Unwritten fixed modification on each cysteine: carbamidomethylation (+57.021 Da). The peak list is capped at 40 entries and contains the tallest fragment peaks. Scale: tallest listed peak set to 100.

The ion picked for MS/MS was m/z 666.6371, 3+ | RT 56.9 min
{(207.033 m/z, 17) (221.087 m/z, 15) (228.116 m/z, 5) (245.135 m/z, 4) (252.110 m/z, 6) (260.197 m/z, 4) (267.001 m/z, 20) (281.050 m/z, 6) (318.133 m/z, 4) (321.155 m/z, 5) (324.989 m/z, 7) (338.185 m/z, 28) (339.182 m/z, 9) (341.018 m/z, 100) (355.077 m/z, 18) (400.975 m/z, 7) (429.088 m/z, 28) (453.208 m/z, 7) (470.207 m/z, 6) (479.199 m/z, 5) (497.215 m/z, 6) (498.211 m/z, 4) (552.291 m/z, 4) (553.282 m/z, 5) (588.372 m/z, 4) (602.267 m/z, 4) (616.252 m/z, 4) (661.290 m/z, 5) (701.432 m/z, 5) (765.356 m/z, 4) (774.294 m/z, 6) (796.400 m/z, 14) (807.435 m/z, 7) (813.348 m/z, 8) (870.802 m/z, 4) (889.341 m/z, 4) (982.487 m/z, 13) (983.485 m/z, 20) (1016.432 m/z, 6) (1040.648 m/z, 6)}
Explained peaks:
| m/z | ion |
|---|---|
| 338.185 | y2+ +YR |
| 453.208 | y3+ +D |
| 796.400 | y6+ +MIV |
| 982.487 | y7+ +W |
| 252.110 | b2+ +HN |
| 497.215 | b5+ +SGT |
| 1016.432 | b9+ |
| 321.155 | y2-NH3+ |
| 479.199 | b5-H2O+ |
Top candidate: HNSGTYNNQWMIVDYR
Confidence: 90%
Theoretical neutral mass: 1996.8850 Da | Neutral mass: 1996.889 Da

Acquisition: Sample species: Oncorhynchus mykiss. Proteins were subjected to digestion with trypsin. Recorded on TripleTOF 5600.